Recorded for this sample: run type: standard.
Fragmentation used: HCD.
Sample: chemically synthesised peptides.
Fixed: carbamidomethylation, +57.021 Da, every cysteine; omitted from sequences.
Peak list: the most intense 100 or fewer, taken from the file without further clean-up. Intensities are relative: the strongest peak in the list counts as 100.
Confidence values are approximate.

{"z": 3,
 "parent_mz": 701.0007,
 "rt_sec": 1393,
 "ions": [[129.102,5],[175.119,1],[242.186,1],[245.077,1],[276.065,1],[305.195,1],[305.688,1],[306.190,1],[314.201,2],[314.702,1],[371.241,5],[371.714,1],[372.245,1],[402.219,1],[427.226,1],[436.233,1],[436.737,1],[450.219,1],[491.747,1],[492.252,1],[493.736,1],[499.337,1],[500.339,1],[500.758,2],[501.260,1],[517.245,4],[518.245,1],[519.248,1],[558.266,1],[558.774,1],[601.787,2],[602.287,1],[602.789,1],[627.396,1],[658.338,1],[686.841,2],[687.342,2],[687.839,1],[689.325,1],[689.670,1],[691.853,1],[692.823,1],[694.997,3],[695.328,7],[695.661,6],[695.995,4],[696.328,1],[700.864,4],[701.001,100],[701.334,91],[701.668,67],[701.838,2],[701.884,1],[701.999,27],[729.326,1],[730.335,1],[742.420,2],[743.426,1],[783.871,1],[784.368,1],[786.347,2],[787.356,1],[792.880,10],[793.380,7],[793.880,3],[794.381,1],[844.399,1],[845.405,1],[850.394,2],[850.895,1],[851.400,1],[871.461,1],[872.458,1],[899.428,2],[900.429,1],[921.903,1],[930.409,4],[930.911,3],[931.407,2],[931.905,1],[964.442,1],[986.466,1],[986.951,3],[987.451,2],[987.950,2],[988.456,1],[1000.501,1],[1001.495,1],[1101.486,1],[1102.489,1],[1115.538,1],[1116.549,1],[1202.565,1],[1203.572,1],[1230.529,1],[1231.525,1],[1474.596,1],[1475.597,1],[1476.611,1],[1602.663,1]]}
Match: KLCDPDGLSDEEDQKPVR 0.99
Modifications: only the fixed ones
Measured neutral mass: 2099.980 Da
Fragment annotation: precursor^3 (701.001), a6 (701.334), y14^2 (792.880), precursor-NH3^3 (695.328), y14^2 isotope (793.380), precursor-NH3^3 isotope (695.661), y3 (371.241), b4 (517.245), precursor-NH3^3 2nd isotope (695.995), y16^2 (930.409), y14^2 2nd isotope (793.880), y16^2 isotope (930.911), precursor-H2O^3 (694.997), y17^2 (986.951), y12^2 (686.841), y17^2 isotope (987.451), y8^2 (500.758), b7 (786.347), b8 (899.428), y16^2 2nd isotope (931.407), y10^2 (601.787), y6 (742.420), y12^2 isotope (687.342), y5^2 (314.201), y17^2 2nd isotope (987.950), y15^2 (850.394), y5-NH3^2 (305.688), b6 (729.326), y10 (1202.565), y5 (627.396), b10 (1101.486), precursor-NH3^3 3rd isotope (696.328), y1 (175.119), y7 (871.461), y15^2 isotope (850.895), y8^2 isotope (501.260), y10^2 isotope (602.287), y7^2 (436.233), y4 (499.337), y8 (1000.501), b4 isotope (518.245), y9 (1115.538), b13 (1474.596), y9^2 (558.266), b2 (242.186), y6^2 (371.714), b13 isotope (1475.597), b7 isotope (787.356), y14-H2O^2 (783.871), b8 isotope (900.429), y3 isotope (372.245), b3 (402.219), b11 (1230.529), b10 isotope (1102.489), y17^2 3rd isotope (988.456), y5^2 isotope (314.702), y10 isotope (1203.572), y6 isotope (743.426), y15^2 2nd isotope (851.400), y12^2 2nd isotope (687.839), y14-H2O^2 isotope (784.368), y7 isotope (872.458), y16^2 3rd isotope (931.905), b9 (986.466), y14^2 3rd isotope (794.381), y11^2 (658.338), y5-NH3^2 isotope (306.190), y8-H2O^2 (491.747), b6 isotope (730.335), y7-H2O^2 (427.226), y9 isotope (1116.549), b11 isotope (1231.525), internal CD (276.065), y16-NH3^2 (921.903), b4 2nd isotope (519.248), y10^2 2nd isotope (602.789), y8-H2O^2 isotope (492.252), y7^2 isotope (436.737), b13 2nd isotope (1476.611), internal DE (245.077), y4 isotope (500.339), b8^2 (450.219), b14 (1602.663), b9^2 (493.736)